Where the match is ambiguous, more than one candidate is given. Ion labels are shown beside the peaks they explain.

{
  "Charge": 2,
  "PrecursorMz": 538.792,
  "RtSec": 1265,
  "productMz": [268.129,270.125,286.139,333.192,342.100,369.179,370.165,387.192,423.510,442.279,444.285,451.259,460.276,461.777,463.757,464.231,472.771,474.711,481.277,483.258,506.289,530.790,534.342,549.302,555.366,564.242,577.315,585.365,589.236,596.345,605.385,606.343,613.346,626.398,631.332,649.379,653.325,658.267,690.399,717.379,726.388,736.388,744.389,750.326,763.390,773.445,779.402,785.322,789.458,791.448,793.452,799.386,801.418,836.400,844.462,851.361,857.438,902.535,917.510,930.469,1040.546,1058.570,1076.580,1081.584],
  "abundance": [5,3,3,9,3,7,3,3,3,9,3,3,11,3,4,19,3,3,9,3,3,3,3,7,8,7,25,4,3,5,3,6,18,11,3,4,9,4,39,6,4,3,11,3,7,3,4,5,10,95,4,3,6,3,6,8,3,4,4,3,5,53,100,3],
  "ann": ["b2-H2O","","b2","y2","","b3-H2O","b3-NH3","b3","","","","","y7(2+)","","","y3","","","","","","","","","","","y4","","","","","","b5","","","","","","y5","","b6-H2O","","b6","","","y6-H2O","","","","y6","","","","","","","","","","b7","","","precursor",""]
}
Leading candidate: [Acetyl]-DKTIIMWK
Assignment confidence: 80%
Precursor neutral mass: 1075.569 Da

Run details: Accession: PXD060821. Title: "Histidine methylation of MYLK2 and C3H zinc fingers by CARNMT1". The study's record names Caenorhabditis elegans and Homo sapiens. The sample: strain: Flp-In T-REx 293 (HEK293-derived). Proteins were digested with trypsin. For these measurements the instrument was timsTOF Pro.